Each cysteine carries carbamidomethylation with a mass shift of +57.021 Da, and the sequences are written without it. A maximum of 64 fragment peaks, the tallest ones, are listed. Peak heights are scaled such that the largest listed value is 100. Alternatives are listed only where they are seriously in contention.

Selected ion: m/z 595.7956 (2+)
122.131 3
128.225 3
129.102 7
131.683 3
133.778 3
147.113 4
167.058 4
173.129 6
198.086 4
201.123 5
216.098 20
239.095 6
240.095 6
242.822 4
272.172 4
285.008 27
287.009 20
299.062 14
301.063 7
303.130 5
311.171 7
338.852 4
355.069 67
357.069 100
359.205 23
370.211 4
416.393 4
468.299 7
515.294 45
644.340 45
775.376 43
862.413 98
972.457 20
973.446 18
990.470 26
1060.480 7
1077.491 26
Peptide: LSQSMEGVSPR 99%
Formula: C48H83N15O18S | Precursor mass error: +0.4 ppm | Bonds covered: 8 of 10
Fragment matches: y8 = 862.413 | y6 = 644.340 | y5 = 515.294 | y7 = 775.376 | y9 = 990.470 | y10 = 1077.491 | y3 = 359.205 | internal-SQ = 216.098 | y9-H2O = 972.457 | y9-NH3 = 973.446 | y10-NH3 = 1060.480 | b3-H2O = 311.171 | a2 = 173.129 | b2 = 201.123 | internal-SQS = 303.130 | internal-SQ-H2O = 198.086 | y2 = 272.172

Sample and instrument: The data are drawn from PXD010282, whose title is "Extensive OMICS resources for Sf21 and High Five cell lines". Species listed for the study: Spodoptera frugiperda and Trichoplusia ni. Recorded for this sample: strain: High Five; material: cells; extract: tryptic peptides, high pH reversed-phase prefractionated; method: MaxQuant Andromeda peak list, HCD FTMS. The proteins underwent trypsin digestion. Charge deconvolution was applied to those fragments whose charge was readable.